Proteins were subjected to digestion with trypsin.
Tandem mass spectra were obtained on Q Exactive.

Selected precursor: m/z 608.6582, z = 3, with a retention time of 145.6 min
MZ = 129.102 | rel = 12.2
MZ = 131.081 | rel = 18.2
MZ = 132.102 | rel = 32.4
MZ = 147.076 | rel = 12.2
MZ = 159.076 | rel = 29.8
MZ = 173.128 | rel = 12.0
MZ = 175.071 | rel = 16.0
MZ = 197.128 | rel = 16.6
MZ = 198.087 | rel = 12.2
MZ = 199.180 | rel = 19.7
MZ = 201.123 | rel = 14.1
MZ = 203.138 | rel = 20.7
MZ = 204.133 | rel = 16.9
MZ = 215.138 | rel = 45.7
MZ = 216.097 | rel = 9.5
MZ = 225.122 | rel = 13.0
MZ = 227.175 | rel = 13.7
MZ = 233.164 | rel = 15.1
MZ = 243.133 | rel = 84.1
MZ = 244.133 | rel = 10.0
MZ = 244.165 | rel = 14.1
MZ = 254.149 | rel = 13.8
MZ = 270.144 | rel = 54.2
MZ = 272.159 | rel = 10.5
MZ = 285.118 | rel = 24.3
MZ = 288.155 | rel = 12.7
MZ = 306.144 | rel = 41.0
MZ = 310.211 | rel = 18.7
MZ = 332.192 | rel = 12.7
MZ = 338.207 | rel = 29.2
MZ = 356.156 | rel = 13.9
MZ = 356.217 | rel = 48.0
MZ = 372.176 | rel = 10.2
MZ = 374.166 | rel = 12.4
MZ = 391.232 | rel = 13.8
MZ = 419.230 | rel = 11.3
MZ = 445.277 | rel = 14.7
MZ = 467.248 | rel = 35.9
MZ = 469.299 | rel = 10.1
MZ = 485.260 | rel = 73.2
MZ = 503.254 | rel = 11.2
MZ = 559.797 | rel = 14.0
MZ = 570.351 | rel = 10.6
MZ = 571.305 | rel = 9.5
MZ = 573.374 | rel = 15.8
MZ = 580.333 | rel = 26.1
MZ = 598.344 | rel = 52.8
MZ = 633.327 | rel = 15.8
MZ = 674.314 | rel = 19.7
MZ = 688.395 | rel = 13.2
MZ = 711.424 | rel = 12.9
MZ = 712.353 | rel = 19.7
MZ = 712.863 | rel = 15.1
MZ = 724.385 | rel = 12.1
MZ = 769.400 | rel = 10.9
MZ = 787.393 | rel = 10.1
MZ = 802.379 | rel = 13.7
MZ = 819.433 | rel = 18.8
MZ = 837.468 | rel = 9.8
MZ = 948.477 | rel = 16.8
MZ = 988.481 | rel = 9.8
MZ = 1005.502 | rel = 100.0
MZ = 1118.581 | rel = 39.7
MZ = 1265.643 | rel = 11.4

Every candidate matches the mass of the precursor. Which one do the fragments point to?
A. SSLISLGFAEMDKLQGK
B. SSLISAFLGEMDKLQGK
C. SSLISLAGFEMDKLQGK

Candidate B. In terms of matched b and y ions, the counts are 10 for A, 16 for B and 10 for C.

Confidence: confident, 99%
What each peak is: 129.102 [y1-H2O+], 147.076 [a2+], 175.071 [b2+], 204.133 [y2+], 254.149 [ISA-H2O internal], 270.144 [b3-H2O+], 272.159 [ISA internal], 288.155 [b3+], 306.144 [SAF internal], 332.192 [y3+], 419.230 [ISAF internal], 445.277 [y4+], 503.254 [y9++], 559.797 [y10++], 573.374 [y5+], 633.327 [y11++], 688.395 [y6+], 712.353 [y13++], 819.433 [y7+], 948.477 [y8+], 988.481 [y9-NH3+], 1005.502 [y9+], 1118.581 [y10+], 1265.643 [y11+]